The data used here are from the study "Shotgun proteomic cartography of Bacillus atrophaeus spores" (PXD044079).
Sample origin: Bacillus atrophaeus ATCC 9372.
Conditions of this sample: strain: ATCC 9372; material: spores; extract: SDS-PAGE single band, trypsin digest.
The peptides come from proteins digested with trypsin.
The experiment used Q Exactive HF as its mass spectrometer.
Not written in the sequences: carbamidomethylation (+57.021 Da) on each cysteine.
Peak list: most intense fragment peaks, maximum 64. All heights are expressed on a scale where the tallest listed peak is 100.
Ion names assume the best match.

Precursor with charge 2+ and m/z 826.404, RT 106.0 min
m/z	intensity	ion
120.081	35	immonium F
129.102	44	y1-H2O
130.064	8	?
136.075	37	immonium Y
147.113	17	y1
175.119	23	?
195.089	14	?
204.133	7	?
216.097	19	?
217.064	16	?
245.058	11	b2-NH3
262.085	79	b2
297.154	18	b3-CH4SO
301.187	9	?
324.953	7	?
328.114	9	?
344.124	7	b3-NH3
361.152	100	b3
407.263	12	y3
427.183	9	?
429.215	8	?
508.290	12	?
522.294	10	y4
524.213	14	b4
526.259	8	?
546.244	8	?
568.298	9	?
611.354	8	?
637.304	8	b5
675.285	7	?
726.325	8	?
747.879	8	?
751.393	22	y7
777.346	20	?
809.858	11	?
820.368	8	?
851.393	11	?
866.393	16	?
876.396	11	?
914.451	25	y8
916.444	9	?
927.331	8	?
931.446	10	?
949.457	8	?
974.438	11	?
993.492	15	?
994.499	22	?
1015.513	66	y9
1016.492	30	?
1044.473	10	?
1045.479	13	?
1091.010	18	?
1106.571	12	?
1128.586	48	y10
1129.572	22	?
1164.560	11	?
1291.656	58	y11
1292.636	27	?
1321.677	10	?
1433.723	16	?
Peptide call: M(+15.99)NVYITYGTADFLK (confident)
PTMs: oxidation on M1
Elemental formula: C76H114N16O23S
Theoretical neutral mass: 1650.7963 Da
Explained intensity: 54%
Bonds covered: 9 of 13
Source protein: ABM domain-containing protein (BATR1942_02675, A0ABM5LUL3)
Location: 1-14
Protein's organism: Bacillus atrophaeus
Precursor neutral mass: 1650.793 Da
Order not fixed by the main ion series: M1-N2, G8-A10, F12-L13